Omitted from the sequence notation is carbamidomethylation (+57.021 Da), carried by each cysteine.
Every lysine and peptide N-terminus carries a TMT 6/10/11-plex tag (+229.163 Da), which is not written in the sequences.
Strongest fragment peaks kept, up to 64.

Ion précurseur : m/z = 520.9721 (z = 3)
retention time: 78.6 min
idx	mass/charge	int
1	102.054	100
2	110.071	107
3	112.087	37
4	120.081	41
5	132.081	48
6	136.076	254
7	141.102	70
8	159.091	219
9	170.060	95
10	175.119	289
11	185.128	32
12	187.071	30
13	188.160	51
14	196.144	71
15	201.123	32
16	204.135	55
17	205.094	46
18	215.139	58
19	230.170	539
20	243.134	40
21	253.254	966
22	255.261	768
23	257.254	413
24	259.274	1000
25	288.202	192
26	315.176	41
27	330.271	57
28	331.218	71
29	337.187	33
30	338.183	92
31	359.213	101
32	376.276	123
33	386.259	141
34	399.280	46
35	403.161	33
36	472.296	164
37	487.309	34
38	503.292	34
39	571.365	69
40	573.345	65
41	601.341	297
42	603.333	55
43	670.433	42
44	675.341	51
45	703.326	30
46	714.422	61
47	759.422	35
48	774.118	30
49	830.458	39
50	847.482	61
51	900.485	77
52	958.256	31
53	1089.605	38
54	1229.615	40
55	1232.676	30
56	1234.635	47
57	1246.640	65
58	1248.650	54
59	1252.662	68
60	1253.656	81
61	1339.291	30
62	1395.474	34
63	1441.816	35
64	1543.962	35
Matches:
1. EIELADKER, near certain, 99%
Mods: only the fixed ones; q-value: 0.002; Neutral mass: 1559.894 Da
Marked peaks: y1 (175.119), y5 (847.482), y7 (1089.605), b1 (359.213), b2 (472.296), b3 (601.341), b4 (714.422), b6 (900.485), y4-NH3 (759.422), y5-NH3 (830.458), a3 (573.345), E immonium (102.054), R-NH3 immonium (112.087), intact tag (230.170)

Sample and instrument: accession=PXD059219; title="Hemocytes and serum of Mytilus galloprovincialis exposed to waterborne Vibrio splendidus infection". Species sampled: Mytilus galloprovincialis. The digesting enzyme was trypsin. Which instrument? LTQ Orbitrap Elite.